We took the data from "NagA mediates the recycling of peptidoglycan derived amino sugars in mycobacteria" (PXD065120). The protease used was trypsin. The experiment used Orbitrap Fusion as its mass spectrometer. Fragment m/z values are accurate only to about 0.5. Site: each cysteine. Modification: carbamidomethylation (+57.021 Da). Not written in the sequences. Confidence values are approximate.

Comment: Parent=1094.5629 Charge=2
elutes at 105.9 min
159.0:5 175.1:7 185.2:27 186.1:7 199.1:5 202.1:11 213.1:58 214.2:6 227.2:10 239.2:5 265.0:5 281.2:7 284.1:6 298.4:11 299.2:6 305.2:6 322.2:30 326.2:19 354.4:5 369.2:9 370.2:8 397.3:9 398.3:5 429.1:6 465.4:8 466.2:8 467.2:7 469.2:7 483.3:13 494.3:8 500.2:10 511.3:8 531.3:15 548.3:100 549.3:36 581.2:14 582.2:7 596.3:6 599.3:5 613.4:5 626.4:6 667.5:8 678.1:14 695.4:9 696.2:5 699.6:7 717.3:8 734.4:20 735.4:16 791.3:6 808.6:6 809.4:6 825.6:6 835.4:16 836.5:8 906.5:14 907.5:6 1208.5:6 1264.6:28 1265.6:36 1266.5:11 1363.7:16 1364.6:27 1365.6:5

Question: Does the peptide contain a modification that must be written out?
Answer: None.

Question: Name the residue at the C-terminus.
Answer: R = arginine.

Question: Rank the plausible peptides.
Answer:
* VLIANSNLVGDWATWPEFR - confident, 99%

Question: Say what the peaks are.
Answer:
y4: 548.3
b2: 213.1
y4 isotope: 549.3
b12-17: 1265.6
y2: 322.2
y10: 1264.6
a2: 185.2
y5: 734.4
b3: 326.2
y11: 1363.7
y6: 835.4
y4-17: 531.3
y7: 906.5
a5: 483.3
b12-17 isotope: 1266.5
a3: 298.4
b7-17: 695.4
a4: 369.2
b4: 397.3
y5-17: 717.3
b5: 511.3
y6 isotope: 836.5
b5-17: 494.3
y1: 175.1
b8-17: 808.6
b8: 825.6
y2-17: 305.2